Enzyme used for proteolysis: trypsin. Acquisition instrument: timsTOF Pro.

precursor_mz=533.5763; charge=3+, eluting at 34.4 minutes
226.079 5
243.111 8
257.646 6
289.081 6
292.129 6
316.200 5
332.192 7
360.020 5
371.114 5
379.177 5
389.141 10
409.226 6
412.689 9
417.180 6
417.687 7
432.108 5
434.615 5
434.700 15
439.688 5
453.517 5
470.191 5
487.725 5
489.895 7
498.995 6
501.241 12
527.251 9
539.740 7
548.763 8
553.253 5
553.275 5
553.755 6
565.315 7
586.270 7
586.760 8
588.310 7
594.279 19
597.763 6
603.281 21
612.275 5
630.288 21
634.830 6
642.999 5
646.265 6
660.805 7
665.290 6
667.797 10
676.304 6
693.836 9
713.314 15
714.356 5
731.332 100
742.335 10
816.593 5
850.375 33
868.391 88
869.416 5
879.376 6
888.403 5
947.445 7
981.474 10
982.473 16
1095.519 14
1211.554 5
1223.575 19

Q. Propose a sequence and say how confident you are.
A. DPYQNIHTEYYR
Confidence: near certain

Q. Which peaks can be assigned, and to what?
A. 731.332 b6+; 868.391 b7+; 850.375 b7-H2O+; 630.288 y4+; 603.281 y9-H2O++; 1223.575 y9+; 434.700 b7++; 1095.519 y8+; 501.241 y3+; 981.474 y7+; 292.129 int YQ; 612.275 y4-H2O+

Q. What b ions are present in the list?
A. b6 and b7.

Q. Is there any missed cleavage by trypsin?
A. Missed sites: 0.

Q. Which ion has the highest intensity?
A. The ion b6+ accounts for m/z 731.332: the first 6 residues (DPYQNI), charge 1+.

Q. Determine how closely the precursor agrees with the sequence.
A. That is an error of -5.7 ppm, since the calculated m/z is 533.5793.